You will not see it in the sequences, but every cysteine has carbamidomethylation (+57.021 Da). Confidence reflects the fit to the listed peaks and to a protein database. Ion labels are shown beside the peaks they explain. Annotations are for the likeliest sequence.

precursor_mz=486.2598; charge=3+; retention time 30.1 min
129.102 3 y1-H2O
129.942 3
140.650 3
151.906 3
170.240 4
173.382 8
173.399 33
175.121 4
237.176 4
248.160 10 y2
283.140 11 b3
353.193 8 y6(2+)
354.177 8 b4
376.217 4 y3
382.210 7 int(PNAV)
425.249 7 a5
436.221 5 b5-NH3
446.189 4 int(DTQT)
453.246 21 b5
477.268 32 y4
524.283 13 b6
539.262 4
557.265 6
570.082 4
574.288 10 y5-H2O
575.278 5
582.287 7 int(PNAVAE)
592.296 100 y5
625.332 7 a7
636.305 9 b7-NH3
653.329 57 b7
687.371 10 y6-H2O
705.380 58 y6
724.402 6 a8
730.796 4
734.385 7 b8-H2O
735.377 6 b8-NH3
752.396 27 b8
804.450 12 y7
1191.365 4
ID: APNAVAEVIDTQTK (0.99)
Chemical formula: C62H105N17O23
Calculated monoisotopic mass: 1455.7569 Da
Intensity explained: 83%
Bonds covered: 10 of 13
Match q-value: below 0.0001
Source protein: Uncharacterized protein (FEAC_09450, A0A0D8FVC6)
Location: 122-135
Protein's organism: Ferrimicrobium acidiphilum
Neutral mass: 1455.758 Da
Peptide ends: one end was not made by the enzyme
Order not fixed by the main ion series: A1-N3, T13-K14

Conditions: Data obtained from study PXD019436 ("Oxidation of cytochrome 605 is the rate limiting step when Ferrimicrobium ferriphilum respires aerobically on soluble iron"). The sample was taken from Ferrimicrobium acidiphilum DSM 19497. Sample conditions: run type: fraction series; strain: DSM 19497; material: cells; fraction: basic reverse phase fraction 06. The peptides result from digestion with trypsin. Fragment spectra were generated by HCD and measured on Orbitrap Fusion.